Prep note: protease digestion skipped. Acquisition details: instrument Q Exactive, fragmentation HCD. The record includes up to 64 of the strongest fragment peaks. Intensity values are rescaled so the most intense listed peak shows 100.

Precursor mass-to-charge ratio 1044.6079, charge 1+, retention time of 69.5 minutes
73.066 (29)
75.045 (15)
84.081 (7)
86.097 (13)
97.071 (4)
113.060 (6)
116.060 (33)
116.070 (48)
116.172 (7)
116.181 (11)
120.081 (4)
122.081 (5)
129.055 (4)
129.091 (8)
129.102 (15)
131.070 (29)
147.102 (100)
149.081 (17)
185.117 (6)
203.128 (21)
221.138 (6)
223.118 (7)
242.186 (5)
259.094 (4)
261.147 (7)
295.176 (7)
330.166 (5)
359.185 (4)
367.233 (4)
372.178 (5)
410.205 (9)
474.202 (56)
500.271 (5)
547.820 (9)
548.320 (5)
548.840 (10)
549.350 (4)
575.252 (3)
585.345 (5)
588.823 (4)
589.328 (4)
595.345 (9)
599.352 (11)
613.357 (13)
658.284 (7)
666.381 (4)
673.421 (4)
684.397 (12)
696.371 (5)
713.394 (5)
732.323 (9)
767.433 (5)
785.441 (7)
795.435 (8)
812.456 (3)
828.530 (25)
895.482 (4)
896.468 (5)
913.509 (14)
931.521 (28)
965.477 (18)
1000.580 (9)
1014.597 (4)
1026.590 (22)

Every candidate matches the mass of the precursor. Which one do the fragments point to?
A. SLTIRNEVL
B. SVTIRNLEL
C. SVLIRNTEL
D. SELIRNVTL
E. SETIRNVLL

SELIRNVTL, candidate D. b and y ions that find a matching peak: 1 for A, 2 for B, 2 for C, 6 for D and 2 for E.

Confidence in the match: secure
Explained peaks: y(7) at 828.530, parent-H2O at 1026.590, b(8) at 913.509, immonium L/I at 86.097, b(5) at 599.352, b(7)-NH3 at 795.435, b(3) at 330.166, b(6) at 713.394, b(6)-NH3 at 696.371, b(7) at 812.456